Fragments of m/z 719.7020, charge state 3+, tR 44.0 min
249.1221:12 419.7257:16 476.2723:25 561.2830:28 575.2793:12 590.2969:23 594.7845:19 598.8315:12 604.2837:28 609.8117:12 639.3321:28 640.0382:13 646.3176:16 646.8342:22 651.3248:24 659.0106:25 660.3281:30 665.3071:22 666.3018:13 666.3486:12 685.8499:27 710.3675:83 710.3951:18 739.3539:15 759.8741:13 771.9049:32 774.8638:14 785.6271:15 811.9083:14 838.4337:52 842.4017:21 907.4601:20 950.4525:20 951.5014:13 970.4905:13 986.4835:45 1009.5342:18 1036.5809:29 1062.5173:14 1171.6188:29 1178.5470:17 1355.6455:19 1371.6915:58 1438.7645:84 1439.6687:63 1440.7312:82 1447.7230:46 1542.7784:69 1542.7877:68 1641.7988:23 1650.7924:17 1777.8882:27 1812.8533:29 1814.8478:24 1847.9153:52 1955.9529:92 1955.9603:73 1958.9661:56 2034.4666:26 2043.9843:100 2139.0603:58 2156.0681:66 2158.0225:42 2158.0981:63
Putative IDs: {"LSGSGRELGEYGLQAYTEVK": "90%"}
Modifications: none
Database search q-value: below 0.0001
Residues whose order the peaks leave open: S2-E10, T17-K20
Annotation:
419.7257  y7++
476.2723  y4
575.2793  b11++
594.7845  b12-H2O++
639.3321  y5
651.3248  b13-H2O++
660.3281  b13++
710.3675  y6
759.8741  b15++
838.4337  y7
951.5014  y8
970.4905  y18-NH3++
986.4835  b10
1171.6188  y10
1447.7230  b14
2043.9843  y19

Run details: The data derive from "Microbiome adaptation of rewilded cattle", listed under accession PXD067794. Biological source: Bos taurus. Recorded for this sample: material: feces; setting: rewilded free-ranging herd, forest and coastal foraging; extract: microbial cell protein, in-gel tryptic digest. Protease for the digest: trypsin. The mass spectrometer was timsTOF Pro.